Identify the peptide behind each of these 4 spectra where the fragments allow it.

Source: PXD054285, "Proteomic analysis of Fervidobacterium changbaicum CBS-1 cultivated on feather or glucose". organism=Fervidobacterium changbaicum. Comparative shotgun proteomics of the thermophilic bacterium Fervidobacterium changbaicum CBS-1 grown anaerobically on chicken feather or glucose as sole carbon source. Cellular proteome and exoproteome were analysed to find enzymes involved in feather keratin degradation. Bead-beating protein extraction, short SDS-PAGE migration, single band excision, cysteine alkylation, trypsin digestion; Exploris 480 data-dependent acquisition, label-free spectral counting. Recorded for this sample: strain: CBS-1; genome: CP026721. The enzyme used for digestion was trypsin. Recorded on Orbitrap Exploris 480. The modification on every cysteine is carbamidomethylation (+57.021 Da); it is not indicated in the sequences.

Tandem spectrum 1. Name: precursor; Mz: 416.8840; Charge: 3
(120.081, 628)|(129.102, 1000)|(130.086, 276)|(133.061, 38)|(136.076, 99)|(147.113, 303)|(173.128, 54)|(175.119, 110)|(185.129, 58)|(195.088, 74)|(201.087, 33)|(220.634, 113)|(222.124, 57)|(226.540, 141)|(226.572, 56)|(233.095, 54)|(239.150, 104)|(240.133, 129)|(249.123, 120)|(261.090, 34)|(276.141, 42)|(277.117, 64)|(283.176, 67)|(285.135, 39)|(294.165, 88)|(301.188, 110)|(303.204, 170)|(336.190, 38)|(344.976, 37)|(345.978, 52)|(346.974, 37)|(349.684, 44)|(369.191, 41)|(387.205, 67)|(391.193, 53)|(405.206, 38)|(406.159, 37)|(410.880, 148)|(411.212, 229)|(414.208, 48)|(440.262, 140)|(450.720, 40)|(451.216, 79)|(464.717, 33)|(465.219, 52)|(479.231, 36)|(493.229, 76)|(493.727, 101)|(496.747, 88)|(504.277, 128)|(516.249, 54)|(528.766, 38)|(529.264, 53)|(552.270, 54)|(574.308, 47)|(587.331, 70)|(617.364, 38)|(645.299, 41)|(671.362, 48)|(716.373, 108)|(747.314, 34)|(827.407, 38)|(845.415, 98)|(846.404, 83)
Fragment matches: 120.081 -> b2-H2O²⁺ | 129.102 -> y1-H2O | 130.086 -> y1-NH3 | 147.113 -> y1 | 195.088 -> internal-HG | 220.634 -> y4²⁺ | 239.150 -> b2-H2O | 240.133 -> b2-NH3 | 249.123 -> internal-FE-CO | 277.117 -> internal-FE | 285.135 -> internal-FH | 294.165 -> y5²⁺ | 303.204 -> y3 | 349.684 -> y6-H2O²⁺ | 387.205 -> b3-NH3 | 406.159 -> internal-FEE | 410.880 -> prec-H2O³⁺ | 411.212 -> prec-NH3³⁺ | 414.208 -> y7-H2O²⁺ | 440.262 -> y4 | 464.717 -> b7-H2O²⁺ | 493.229 -> b8-H2O²⁺ | 493.727 -> b8-NH3²⁺ | 496.747 -> y8²⁺ | 516.249 -> b4-NH3 | 587.331 -> y5 | 716.373 -> y6 | 827.407 -> y7-H2O | 845.415 -> y7
Assignment: QKFEEFHGVK (confident, 99%)
Error: +0.2 ppm; From protein: ATP-dependent Clp protease ATP-binding subunit (CBS1_09275, A0ABX5QTW8); Organism: Fervidobacterium changbaicum; Neutral mass: 1247.630 Da

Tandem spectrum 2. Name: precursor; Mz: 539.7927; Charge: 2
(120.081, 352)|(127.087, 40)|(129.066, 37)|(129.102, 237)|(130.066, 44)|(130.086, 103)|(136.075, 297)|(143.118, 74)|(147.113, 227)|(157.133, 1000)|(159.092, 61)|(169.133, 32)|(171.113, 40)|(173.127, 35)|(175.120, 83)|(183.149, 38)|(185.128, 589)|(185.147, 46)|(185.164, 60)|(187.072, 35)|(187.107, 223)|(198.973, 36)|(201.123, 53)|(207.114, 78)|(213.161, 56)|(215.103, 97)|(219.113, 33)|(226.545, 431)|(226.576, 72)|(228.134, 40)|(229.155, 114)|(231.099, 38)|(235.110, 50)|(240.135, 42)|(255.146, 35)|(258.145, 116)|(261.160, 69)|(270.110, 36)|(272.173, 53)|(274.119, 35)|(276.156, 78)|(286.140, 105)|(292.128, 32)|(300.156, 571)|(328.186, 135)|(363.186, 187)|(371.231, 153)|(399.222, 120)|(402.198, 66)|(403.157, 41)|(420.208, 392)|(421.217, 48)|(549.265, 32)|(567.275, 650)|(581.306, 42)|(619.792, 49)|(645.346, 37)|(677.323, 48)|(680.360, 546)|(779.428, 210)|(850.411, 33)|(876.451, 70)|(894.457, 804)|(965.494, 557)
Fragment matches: 120.081 -> imm F | 129.102 -> y1-H2O | 130.086 -> y1-NH3 | 147.113 -> y1 | 157.133 -> a2 | 185.128 -> b2 | 185.164 -> internal-VL-CO | 187.072 -> internal-AD | 187.107 -> internal-DV-CO | 213.161 -> internal-VL | 215.103 -> internal-DV | 258.145 -> y2-H2O | 261.160 -> internal-LF | 274.119 -> internal-FGS-H2O | 276.156 -> y2 | 286.140 -> internal-ADV | 292.128 -> internal-FGS | 300.156 -> b3 | 328.186 -> internal-DVL | 363.186 -> y3 | 371.231 -> a4 | 399.222 -> b4 | 402.198 -> y4-H2O | 420.208 -> y4 | 549.265 -> y5-H2O | 567.275 -> y5 | 680.360 -> y6 | 779.428 -> y7 | 876.451 -> y8-H2O | 894.457 -> y8 | 965.494 -> y9
Assignment: LADVLFGSEK (possible, 50%) or LADVIFGSEK (possible, 50%)
Neutral mass: 1077.571 Da

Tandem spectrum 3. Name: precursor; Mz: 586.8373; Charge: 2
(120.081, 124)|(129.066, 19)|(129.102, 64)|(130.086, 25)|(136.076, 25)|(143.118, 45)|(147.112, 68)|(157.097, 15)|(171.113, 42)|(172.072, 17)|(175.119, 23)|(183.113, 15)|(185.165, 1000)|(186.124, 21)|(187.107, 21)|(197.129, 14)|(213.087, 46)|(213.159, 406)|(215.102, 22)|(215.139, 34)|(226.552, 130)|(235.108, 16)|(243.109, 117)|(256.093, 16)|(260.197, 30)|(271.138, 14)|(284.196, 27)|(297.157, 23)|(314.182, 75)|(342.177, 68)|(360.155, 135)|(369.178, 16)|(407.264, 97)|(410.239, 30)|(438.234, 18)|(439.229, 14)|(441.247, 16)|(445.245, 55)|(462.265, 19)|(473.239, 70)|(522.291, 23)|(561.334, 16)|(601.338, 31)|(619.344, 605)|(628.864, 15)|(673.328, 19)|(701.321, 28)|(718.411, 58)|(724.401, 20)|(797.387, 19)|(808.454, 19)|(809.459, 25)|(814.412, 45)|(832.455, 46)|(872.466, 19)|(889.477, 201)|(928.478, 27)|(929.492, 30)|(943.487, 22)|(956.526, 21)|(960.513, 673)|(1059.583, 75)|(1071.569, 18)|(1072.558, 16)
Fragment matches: 120.081 -> imm F | 129.066 -> internal-AG | 129.102 -> y1-H2O | 130.086 -> y1-NH3 | 143.118 -> internal-VA-CO | 147.112 -> y1 | 171.113 -> internal-VA | 172.072 -> internal-GN | 185.165 -> a2 | 197.129 -> internal-VP | 213.087 -> internal-PD | 213.159 -> b2 | 243.109 -> internal-AGN | 260.197 -> y2 | 271.138 -> internal-GNV | 284.196 -> b3 | 342.177 -> internal-VAGN | 360.155 -> internal-PDF | 407.264 -> y3 | 438.234 -> b5-NH3 | 445.245 -> y8²⁺ | 473.239 -> internal-PDFL | 522.291 -> y4 | 601.338 -> y5-H2O | 619.344 -> y5 | 718.411 -> y6 | 832.455 -> y7 | 889.477 -> y8 | 943.487 -> y9-NH3 | 960.513 -> y9 | 1059.583 -> y10
Assignment: IVAGNVPDFLK (confident, 99%)
Error: -0.1 ppm; From protein: ATP-dependent Clp protease ATP-binding subunit (CBS1_09275, A0ABX5QTW8); Organism: Fervidobacterium changbaicum; Neutral mass: 1171.660 Da

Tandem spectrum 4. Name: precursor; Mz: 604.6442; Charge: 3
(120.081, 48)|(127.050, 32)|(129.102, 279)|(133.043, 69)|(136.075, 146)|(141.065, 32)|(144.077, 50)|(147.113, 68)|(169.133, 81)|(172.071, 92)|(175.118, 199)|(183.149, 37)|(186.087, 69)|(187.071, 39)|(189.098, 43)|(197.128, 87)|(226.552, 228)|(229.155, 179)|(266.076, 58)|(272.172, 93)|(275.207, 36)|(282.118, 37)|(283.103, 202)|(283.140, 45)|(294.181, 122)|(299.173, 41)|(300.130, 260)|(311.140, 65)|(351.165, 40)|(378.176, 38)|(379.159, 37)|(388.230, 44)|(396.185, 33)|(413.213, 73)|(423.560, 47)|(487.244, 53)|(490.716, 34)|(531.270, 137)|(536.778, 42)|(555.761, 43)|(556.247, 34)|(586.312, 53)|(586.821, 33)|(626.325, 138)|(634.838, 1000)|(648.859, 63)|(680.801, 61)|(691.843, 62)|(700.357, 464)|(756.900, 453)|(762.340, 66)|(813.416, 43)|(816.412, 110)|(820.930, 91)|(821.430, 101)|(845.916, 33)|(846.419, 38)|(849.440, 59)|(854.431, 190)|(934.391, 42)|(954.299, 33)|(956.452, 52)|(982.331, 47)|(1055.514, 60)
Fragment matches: 144.077 -> a2 | 169.133 -> internal-PV-CO | 172.071 -> b2 | 175.118 -> y1 | 186.087 -> internal-GQ | 197.128 -> internal-PV | 282.118 -> b3-H2O | 283.103 -> b3-NH3 | 299.173 -> internal-GQL | 300.130 -> b3 | 388.230 -> y3 | 396.185 -> b4-NH3 | 413.213 -> b4 | 487.244 -> y8²⁺ | 536.778 -> y9²⁺ | 586.312 -> y10²⁺ | 626.325 -> y11-NH3²⁺ | 634.838 -> y11²⁺ | 691.843 -> y12-NH3²⁺ | 700.357 -> y12²⁺ | 756.900 -> y13²⁺ | 820.930 -> y14²⁺ | 821.430 -> b8-H2O | 849.440 -> y15²⁺ | 956.452 -> y8-NH3 | 1055.514 -> y9-NH3
Assignment: NGQLMPVVGRENEVNR (confident, 99%)
Error: -0.0 ppm; From protein: ATP-dependent Clp protease ATP-binding subunit (CBS1_09275, A0ABX5QTW8); Organism: Fervidobacterium changbaicum; Neutral mass: 1810.911 Da